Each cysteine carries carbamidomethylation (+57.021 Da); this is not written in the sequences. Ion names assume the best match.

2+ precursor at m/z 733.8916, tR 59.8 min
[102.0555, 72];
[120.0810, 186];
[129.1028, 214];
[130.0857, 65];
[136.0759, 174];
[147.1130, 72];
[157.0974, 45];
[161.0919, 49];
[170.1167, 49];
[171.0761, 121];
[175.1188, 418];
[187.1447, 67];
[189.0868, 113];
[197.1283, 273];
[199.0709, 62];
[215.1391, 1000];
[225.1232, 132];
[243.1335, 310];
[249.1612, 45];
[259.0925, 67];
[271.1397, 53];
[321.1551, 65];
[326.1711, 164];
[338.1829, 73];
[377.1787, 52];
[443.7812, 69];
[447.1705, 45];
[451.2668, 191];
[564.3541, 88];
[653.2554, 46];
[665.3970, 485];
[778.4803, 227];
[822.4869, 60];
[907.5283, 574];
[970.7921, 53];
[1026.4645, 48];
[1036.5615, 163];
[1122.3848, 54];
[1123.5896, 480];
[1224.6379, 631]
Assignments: a1 at 102.0555; imm(Y) at 136.0759; internal TS-CO at 161.0919; internal TS-H2O at 171.0761; y1 at 175.1188; internal TS at 189.0868; a2 at 215.1391; b2-H2O at 225.1232; b2 at 243.1335; internal EE at 259.0925; y2-NH3 at 321.1551; b3-H2O at 326.1711; y2 at 338.1829; internal TSEE at 447.1705; y3 at 451.2668; y4 at 564.3541; y5 at 665.3970; y6 at 778.4803; y7 at 907.5283; y8 at 1036.5615; y9 at 1123.5896; y10 at 1224.6379
Candidate sequences:
#1 ELTSEEITLLYR	0.99
Modifications: none | Molecular formula: C65H107N15O23 | Calculated monoisotopic mass: 1465.7664 Da | Precursor error: +1.5 ppm | Bond coverage: 10 of 11 | Observed mass: 1465.769 Da | Order not fixed by the main ion series: E1-L2

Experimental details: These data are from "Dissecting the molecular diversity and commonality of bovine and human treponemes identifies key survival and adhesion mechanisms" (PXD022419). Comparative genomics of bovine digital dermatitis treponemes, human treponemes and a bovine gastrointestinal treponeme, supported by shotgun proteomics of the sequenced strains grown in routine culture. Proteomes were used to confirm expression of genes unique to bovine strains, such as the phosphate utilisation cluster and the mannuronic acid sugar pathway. Recorded for this sample: material: cell pellet. Proteins were subjected to digestion with trypsin. These spectra were measured on Q Exactive.